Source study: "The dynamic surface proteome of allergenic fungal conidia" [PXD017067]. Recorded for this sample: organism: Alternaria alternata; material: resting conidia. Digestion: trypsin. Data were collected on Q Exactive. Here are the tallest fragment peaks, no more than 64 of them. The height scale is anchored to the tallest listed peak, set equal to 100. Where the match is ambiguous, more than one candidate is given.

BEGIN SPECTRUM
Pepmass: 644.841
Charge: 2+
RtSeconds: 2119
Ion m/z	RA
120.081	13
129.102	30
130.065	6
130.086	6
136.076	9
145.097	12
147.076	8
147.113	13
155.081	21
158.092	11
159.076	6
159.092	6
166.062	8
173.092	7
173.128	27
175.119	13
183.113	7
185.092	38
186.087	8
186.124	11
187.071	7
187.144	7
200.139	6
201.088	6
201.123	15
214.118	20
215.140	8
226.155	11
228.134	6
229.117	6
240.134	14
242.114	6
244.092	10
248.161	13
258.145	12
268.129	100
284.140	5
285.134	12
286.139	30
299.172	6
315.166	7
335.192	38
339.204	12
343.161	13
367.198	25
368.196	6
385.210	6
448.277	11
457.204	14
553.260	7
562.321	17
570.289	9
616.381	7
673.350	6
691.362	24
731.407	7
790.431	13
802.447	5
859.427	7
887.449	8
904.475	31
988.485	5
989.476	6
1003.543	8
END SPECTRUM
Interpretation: [+42.0106]-AATVNVENISTK
Confidence in the match: confident, 99%
Calculated monoisotopic mass: 1287.6670 Da | Share of listed intensity explained: 71% | Bond coverage: 10 of 11 | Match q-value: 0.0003 | Protein match: RNA-binding protein Vip1 (AA0117_g870, A0A177DWJ5) | Location: 2-13 | Precursor neutral mass: 1287.667 Da
Annotated peaks:
129.102 → y1-18
130.086 → y1-17
145.097 → internal-AT-28
147.113 → y1
155.081 → internal-AT-18
173.092 → internal-AT
173.128 → internal-TV-28
183.113 → internal-TV-18
185.092 → b2
186.124 → internal-VN-28
200.139 → internal-NI-28
201.123 → internal-TV
214.118 → internal-VN
228.134 → internal-NI
229.117 → internal-VE
244.092 → internal-EN
248.161 → y2
258.145 → a3
268.129 → b3-18
286.139 → b3
315.166 → internal-TVN
335.192 → y3
343.161 → internal-NVE
367.198 → b4-18
385.210 → b4
448.277 → y4
457.204 → internal-NVEN
562.321 → y5
673.350 → y6-18
691.362 → y6
790.431 → y7
887.449 → y8-17
904.475 → y8
1003.543 → y9